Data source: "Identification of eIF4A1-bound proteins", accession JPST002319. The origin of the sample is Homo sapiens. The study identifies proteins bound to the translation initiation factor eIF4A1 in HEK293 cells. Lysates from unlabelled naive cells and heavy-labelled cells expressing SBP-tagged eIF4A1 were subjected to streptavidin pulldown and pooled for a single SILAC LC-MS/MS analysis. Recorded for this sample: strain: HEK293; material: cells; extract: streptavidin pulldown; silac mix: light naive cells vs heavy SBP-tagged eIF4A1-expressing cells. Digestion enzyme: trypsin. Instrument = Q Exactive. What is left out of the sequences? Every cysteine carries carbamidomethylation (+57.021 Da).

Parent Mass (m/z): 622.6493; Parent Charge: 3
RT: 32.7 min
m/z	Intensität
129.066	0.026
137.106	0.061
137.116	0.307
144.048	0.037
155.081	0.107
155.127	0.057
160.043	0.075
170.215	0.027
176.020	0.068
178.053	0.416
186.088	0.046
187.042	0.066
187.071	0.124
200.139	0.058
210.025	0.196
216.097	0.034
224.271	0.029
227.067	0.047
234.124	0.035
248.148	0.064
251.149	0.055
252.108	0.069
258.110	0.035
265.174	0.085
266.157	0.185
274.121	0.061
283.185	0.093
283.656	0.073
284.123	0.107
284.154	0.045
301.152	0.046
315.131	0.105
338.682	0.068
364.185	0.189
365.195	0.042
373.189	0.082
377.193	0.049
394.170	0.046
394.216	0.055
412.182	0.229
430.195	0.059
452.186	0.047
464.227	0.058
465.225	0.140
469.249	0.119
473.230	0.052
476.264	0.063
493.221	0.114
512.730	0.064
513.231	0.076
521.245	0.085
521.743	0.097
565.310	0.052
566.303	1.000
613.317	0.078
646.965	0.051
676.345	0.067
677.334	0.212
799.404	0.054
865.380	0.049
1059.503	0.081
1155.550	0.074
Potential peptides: {"EDK[+8.0142]IHNAENIQPGEQK[+8.0142]": "90%"}
Molecular formula: C65[13C]12H124N20[15N]4O29; Error: +0.6 ppm; Cleavages seen: 7 of 15; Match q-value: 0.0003; Taxon: Homo sapiens
Interpreted peaks: y5 = 566.303 | y1-H2O = 137.116 | internal QPGE = 412.182 | y6-NH3 = 677.334 | b6-H2O 2+ = 364.185 | y2-NH3 = 266.157 | internal GE = 187.071 | y4 = 469.249 | internal PGE = 284.123 | internal PG = 155.081 | internal NAE = 315.131 | b9-NH3 2+ = 521.743 | y2 = 283.185 | y2-H2O = 265.174 | b9-H2O 2+ = 521.245 | b6 2+ = 373.189 | b9 = 1059.503 | b5-H2O = 613.317 | b10-NH3 = 1155.550 | y5 2+ = 283.656 | internal HN = 252.108 | y6-H2O 2+ = 338.682 | y6-H2O = 676.345 | b4-H2O = 476.264 | b8-H2O 2+ = 464.227 | y1 = 155.127 | internal IH = 251.149 | y3-H2O = 394.216 | b8 2+ = 473.230 | internal HNAE = 452.186 | b2-H2O = 227.067 | internal NA = 186.088 | internal IHN = 365.195 | internal EQ = 258.110